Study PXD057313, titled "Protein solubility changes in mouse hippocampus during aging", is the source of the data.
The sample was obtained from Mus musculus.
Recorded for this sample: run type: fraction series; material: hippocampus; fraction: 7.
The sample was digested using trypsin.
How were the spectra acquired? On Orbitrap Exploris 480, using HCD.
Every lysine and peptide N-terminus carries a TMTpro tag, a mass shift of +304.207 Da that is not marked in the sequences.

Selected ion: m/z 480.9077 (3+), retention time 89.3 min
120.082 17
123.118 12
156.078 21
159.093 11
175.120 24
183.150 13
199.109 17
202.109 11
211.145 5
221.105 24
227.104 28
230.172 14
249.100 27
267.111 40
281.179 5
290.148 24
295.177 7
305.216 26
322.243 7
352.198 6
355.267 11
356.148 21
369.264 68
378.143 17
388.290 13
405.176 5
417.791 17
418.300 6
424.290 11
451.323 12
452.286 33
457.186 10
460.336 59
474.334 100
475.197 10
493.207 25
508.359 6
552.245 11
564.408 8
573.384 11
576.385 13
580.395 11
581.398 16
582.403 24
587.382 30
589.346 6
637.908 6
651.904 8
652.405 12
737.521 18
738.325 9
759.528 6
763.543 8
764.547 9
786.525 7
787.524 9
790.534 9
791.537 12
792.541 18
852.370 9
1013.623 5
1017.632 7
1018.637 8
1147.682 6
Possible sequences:
#1 FHNWFDDR [confident]
Bond coverage: 7 of 7
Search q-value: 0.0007
Protein: Dolichyl-diphosphooligosaccharide--protein glycosyltransferase subunit STT3A (Stt3a, P46978)
Protein positions: 68-75
Residues the ladder does not order: none
Annotation:
120.082 17 immonium F
123.118 12 ?
156.078 21 ?
159.093 11 immonium W
175.120 24 y1
183.150 13 ?
199.109 17 ?
202.109 11 ?
211.145 5 ?
221.105 24 ?
227.104 28 ?
230.172 14 ?
249.100 27 ?
267.111 40 ?
281.179 5 ?
290.148 24 y2
295.177 7 b2^2
305.216 26 whole tag
322.243 7 ?
352.198 6 b3^2
355.267 11 ?
356.148 21 ?
369.264 68 ?
378.143 17 ?
388.290 13 ?
405.176 5 y3
417.791 17 ?
418.300 6 ?
424.290 11 a1
451.323 12 ?
452.286 33 b1
457.186 10 ?
460.336 59 ?
474.334 100 ?
475.197 10 ?
493.207 25 ?
508.359 6 ?
552.245 11 y4
564.408 8 ?
573.384 11 ?
576.385 13 ?
580.395 11 ?
581.398 16 ?
582.403 24 ?
587.382 30 ?
589.346 6 b2
637.908 6 ?
651.904 8 ?
652.405 12 ?
737.521 18 ?
738.325 9 y5
759.528 6 ?
763.543 8 ?
764.547 9 ?
786.525 7 ?
787.524 9 ?
790.534 9 ?
791.537 12 ?
792.541 18 ?
852.370 9 y6
1013.623 5 ?
1017.632 7 ?
1018.637 8 ?
1147.682 6 ?